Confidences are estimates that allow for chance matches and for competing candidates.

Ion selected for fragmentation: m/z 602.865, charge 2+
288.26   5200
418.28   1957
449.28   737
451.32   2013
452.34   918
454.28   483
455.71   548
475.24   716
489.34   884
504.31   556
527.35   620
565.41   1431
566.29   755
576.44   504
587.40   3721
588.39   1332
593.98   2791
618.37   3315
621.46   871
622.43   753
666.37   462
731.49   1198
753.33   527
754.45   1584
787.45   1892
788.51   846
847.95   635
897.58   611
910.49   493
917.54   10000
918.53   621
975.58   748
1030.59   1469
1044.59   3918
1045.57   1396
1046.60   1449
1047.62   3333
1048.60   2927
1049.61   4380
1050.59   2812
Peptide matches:
* (tmtpro)-LAELGELR (99%)
Modified residues: a TMTpro tag on the N-terminus
Matched intensity: 49%
From protein: NACHT domain-containing protein (KY5_6371, A0A291QI41)
Position in protein: 973-980
Measured neutral mass: 1203.715 Da
Marked peaks: y(2) (288.26), b(1) (418.28), b(2) (489.34), y(5) (587.40), y(5)+i (588.39), parent-18^2 (593.98), b(3) (618.37), b(4) (731.49), y(7) (787.45), b(5) (788.51), b(6) (917.54), b(6)+i (918.53), b(7) (1030.59)

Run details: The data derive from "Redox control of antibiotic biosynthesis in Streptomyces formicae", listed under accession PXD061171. Taxon: Streptomyces formicae. Sample conditions: material: whole-cell biomass; medium: SFM agar; time: 5 days growth. Digestion: trypsin. The instrument was Orbitrap Eclipse, and the fragmentation method was CID. Fragment masses are of low resolution, good to about 0.5 m/z.